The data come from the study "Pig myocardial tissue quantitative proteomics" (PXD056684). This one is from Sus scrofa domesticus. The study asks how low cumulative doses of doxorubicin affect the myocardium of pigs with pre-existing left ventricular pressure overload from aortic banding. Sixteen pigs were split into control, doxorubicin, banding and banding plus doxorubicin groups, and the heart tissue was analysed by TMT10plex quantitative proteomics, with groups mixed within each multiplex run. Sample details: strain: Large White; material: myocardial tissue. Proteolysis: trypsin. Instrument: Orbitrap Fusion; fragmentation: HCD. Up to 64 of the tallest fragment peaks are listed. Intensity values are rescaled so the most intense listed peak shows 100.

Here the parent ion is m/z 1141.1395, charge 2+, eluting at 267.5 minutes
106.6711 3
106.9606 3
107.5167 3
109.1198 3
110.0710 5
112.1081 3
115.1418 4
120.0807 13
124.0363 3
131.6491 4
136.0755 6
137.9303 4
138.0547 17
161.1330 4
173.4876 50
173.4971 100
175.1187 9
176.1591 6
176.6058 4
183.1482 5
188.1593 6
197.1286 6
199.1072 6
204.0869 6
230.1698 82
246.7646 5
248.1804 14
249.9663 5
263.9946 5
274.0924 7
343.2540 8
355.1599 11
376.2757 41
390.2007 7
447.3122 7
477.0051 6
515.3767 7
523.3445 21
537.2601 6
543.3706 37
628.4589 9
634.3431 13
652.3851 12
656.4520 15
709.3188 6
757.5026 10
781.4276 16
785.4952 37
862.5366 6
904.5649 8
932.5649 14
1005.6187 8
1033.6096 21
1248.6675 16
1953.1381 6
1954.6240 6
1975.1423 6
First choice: [+229.1629]-IK[+72.0211]IEFTPEQIEEFK[+229.1629] - 75%
Neutral mass: 2280.264 Da
Annotated peaks: 120.0807 [F immonium], 230.1698 [cleaved tag], 343.2540 [b1+], 355.1599 [internal-PEQ], 376.2757 [y1+], 390.2007 [internal-IEF], 515.3767 [a2+], 523.3445 [y2+], 543.3706 [b2+], 628.4589 [a3+], 652.3851 [y3+], 656.4520 [b3+], 757.5026 [a4+], 781.4276 [y4+], 785.4952 [b4+], 904.5649 [a5+], 932.5649 [b5+], 1005.6187 [a6+], 1033.6096 [b6+], 1248.6675 [y8+]